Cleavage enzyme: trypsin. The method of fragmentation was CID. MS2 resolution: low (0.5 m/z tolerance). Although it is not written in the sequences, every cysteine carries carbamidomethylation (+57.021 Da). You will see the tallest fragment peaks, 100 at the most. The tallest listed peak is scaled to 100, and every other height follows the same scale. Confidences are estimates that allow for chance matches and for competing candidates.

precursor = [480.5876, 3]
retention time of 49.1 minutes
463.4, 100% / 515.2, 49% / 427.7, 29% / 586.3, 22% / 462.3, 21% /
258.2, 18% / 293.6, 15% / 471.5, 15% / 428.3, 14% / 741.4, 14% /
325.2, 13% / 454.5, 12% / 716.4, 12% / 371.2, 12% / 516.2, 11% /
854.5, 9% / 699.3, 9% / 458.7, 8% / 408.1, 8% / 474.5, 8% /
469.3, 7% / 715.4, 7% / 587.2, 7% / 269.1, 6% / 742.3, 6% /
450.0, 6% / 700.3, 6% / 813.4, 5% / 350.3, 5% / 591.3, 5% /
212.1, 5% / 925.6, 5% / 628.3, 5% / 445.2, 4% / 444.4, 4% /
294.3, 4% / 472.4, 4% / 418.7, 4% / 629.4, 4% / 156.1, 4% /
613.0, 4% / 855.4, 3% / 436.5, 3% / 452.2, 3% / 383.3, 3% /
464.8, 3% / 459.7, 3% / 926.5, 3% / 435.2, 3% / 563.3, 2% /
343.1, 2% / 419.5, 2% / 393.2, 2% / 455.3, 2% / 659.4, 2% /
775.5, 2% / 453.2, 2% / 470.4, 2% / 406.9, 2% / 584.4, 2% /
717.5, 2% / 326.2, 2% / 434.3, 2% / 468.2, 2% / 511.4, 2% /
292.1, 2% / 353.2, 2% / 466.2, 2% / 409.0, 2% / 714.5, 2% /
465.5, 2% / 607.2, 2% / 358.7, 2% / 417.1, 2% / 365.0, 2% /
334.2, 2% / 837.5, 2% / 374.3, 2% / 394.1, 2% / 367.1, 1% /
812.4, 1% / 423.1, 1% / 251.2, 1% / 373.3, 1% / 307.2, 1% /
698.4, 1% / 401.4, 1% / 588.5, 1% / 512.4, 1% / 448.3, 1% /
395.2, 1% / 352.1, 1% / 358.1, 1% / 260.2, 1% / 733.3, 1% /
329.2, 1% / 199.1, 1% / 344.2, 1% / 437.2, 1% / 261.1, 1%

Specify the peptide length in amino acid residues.
It contains 12 residues.

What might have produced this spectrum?
1) QIEQELIAPENR - high

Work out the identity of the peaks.
* 258.2 = y4(2+)
* 293.6 = y5(2+)
* 343.1 = a3
* 350.3 = y6(2+)
* 371.2 = b3
* 427.7 = b7(2+)
* 454.5 = b8-18(2+)
* 462.3 = y8-18(2+)
* 463.4 = b8(2+)
* 471.5 = y8(2+)
* 515.2 = y4
* 516.2 = y4 M+1
* 586.3 = y5
* 587.2 = y5 M+1
* 628.3 = b5
* 699.3 = y6
* 741.4 = b6
* 742.3 = b6 M+1
* 854.5 = b7
* 855.4 = b7 M+1
* 925.6 = b8
* 926.5 = b8 M+1

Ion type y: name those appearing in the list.
y4, y5, y6 and y8.

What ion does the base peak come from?
m/z 463.4 is assigned as b8(2+), that is, the first 8 residues (QIEQELIA), charge 2+.

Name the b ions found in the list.
b3, b5, b6, b7 and b8.